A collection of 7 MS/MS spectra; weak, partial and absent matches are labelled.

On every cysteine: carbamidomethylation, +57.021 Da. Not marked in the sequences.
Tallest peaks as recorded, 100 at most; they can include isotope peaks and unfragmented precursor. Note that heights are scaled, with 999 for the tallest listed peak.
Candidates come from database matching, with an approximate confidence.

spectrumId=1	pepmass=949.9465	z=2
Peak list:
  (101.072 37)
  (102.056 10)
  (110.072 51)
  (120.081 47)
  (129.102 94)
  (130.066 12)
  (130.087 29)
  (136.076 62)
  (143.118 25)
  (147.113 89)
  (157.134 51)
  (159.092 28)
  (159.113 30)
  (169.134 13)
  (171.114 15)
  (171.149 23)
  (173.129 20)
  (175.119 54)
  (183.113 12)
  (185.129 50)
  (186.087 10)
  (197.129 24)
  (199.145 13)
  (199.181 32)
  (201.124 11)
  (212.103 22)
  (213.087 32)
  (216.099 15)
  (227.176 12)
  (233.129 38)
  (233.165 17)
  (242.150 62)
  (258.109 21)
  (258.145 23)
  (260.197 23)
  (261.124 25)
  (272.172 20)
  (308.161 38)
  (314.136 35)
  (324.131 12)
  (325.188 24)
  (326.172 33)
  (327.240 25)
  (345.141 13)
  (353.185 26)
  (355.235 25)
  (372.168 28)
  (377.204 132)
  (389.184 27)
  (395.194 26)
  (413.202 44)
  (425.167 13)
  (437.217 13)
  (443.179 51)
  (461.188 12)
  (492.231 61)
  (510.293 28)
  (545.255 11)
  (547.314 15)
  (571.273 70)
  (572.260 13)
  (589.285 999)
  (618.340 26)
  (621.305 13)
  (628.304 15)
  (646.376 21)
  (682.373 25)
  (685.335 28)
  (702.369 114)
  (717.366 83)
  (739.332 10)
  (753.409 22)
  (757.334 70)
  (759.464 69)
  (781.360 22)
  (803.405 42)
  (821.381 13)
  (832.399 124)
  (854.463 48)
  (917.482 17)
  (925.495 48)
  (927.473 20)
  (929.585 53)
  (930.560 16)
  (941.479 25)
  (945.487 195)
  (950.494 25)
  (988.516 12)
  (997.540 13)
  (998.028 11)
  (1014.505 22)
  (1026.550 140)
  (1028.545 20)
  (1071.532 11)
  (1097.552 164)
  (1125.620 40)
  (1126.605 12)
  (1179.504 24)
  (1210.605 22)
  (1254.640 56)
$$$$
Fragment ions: 175.12 [y1] | 272.17 [y2] | 917.48 [y8] | 988.52 [y9] | 739.33 [b7] | 572.26 [y11-NH3^2+] | 101.07 [imm(Q)] | 110.07 [imm(H)]
Rank 1: KGDDSVHGDATTDLQSPR
Estimated confidence: low, 40%
Competing matches: none found

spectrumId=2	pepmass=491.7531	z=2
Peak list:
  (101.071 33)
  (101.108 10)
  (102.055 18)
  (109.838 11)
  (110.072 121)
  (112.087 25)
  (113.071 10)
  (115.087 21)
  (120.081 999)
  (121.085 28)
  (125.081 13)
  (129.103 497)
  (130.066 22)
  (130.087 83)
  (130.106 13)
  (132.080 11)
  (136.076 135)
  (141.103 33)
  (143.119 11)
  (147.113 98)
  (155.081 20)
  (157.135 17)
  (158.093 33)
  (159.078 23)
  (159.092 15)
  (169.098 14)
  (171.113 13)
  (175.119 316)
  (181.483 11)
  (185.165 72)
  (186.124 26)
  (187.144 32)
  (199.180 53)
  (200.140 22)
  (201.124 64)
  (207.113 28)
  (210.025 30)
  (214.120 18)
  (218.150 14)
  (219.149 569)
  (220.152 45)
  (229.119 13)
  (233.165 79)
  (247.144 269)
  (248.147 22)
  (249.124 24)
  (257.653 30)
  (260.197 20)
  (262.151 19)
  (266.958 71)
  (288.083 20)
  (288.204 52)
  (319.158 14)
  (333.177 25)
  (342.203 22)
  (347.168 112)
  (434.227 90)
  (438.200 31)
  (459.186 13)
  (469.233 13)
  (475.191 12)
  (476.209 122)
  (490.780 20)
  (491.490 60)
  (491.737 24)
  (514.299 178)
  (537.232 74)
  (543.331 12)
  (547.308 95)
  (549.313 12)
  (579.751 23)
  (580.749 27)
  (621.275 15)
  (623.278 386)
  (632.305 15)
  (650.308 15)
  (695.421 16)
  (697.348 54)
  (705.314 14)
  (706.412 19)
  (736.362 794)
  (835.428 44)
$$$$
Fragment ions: 175.12 [y1] | 347.17 [y3] | 476.21 [y4] | 623.28 [y5] | 736.36 [y6] | 835.43 [y7] | 247.14 [b2] | 158.09 [y1-NH3] | 459.19 [y4-NH3] | 219.15 [a2] | 102.06 [imm(E)] | 112.09 [imm(R-NH3)] | 120.08 [imm(F)] | 121.09 [imm(F) M+1] | 220.15 [a2 M+1] | 248.15 [b2 M+1]
Rank 1: FVLFEGDR
Estimated confidence: high, 95%
Competing matches: none found
Modifications: none | Molecular formula: C46H67N11O13 | Intensity explained: 58% | Bonds covered: 6 of 7 | From protein: AB hydrolase-1 domain-containing protein (Tb04.5E12.1160, Q57ZY8) | Order not fixed by the main ion series: G6-D7

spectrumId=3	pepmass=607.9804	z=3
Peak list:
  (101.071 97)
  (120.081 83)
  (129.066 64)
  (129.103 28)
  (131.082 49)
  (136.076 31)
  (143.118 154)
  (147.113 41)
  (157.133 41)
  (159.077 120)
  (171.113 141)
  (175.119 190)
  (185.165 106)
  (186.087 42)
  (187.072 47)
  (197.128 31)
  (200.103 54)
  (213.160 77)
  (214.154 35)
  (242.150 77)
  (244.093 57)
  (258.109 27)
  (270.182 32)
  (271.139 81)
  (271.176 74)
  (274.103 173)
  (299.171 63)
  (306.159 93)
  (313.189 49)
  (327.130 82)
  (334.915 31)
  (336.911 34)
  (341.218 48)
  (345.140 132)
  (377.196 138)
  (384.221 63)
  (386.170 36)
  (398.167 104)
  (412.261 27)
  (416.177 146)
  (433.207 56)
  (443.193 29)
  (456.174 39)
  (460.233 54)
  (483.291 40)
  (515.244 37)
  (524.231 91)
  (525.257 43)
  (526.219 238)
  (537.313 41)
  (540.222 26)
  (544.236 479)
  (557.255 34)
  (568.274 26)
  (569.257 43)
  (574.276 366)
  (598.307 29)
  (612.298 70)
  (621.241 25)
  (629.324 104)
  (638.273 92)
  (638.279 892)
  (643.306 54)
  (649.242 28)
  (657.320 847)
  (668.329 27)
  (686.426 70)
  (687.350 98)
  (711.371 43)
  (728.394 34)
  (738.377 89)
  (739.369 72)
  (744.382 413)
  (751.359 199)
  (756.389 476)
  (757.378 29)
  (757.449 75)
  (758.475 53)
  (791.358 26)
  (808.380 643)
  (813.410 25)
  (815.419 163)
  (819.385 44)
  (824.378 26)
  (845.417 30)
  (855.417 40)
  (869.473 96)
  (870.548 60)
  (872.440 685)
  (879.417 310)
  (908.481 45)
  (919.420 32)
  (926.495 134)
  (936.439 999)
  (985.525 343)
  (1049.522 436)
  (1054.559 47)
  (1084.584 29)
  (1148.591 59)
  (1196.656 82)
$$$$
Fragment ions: none
Rank 1: no confident match

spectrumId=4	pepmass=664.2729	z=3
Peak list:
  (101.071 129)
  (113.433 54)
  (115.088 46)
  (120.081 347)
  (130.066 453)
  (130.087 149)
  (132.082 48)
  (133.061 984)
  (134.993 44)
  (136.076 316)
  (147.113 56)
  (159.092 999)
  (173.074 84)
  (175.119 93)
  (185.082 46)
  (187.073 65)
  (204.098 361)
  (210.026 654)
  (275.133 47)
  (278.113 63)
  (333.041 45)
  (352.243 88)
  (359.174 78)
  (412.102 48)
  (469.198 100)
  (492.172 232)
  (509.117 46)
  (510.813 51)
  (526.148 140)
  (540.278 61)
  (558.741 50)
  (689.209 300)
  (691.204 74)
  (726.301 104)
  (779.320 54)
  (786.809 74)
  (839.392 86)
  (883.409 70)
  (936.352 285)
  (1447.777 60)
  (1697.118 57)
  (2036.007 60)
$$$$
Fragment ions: none
Rank 1: unknown

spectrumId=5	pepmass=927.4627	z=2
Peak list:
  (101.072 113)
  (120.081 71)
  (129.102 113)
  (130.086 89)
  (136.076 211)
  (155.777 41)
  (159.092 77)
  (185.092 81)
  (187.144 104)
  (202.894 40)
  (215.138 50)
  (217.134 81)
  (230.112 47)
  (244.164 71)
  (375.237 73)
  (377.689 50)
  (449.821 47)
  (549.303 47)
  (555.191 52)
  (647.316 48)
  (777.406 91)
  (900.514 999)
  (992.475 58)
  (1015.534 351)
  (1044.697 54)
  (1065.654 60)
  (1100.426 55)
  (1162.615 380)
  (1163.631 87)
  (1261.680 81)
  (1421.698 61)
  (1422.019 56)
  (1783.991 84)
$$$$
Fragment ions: none
Rank 1: unassigned

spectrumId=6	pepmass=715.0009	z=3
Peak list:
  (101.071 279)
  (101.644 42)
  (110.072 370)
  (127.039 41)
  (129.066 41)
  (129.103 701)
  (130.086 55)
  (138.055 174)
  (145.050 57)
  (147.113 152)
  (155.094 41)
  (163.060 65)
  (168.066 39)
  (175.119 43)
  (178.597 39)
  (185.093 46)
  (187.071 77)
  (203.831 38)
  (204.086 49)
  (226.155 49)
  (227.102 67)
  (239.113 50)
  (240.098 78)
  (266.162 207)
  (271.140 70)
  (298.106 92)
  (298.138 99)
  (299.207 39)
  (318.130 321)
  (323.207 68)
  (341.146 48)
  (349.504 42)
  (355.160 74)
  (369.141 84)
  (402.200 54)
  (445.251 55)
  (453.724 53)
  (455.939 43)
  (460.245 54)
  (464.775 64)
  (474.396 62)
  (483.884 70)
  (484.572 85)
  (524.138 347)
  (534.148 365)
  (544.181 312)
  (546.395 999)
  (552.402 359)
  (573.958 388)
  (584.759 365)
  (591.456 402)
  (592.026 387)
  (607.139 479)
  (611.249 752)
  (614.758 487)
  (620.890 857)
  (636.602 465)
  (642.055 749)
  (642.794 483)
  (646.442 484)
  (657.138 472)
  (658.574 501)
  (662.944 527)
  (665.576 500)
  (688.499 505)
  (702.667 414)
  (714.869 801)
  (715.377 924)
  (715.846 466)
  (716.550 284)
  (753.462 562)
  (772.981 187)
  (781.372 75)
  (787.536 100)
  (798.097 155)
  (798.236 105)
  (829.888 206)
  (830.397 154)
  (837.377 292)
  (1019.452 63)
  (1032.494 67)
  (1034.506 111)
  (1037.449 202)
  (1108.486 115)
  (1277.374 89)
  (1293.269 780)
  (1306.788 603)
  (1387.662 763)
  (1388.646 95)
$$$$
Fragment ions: none
Rank 1: no confident match

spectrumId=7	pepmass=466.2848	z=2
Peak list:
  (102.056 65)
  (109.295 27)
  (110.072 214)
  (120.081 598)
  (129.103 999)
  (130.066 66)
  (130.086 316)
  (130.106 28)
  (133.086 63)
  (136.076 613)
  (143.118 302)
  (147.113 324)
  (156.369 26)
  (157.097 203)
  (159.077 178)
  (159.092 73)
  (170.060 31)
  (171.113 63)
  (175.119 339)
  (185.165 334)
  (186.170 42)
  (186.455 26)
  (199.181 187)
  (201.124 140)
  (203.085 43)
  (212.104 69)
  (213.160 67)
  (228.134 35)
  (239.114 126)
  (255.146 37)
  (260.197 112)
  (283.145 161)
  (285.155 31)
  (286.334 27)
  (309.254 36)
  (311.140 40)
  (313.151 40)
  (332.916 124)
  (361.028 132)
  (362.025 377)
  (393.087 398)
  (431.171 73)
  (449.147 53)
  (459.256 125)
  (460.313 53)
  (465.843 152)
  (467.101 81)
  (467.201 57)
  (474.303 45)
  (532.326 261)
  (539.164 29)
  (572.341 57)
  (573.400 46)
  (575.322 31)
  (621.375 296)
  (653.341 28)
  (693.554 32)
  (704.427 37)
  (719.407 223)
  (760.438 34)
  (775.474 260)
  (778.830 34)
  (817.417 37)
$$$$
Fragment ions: 147.11 [y1] | 260.20 [y2] | 460.31 [y4] | 573.40 [y5] | 775.47 [y7] | 157.10 [b2] | 228.13 [b3] | 130.09 [y1-NH3] | 129.10 [a2] | 130.11 [a2 M+1]
Rank 1: GVAMLSLLK
Estimated confidence: high, 85%
Competing matches: none found
Modifications: none | Molecular formula: C42H78N10O11S | Intensity explained: 26% | Bonds covered: 6 of 8 | From protein: Uncharacterized protein (Tb08.30K1.800, Q57TS6) | Order not fixed by the main ion series: G1-V2, S6-L7

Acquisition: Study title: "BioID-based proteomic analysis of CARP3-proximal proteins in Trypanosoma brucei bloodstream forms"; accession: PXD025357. This sample is of Trypanosoma brucei origin. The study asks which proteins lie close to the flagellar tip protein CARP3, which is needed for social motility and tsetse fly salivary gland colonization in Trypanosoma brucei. The protein sample was treated with trypsin for digestion. MS instrument: Q Exactive. These are deconvoluted peaks, so an ion of higher charge, the precursor included, can appear at its 1+ m/z.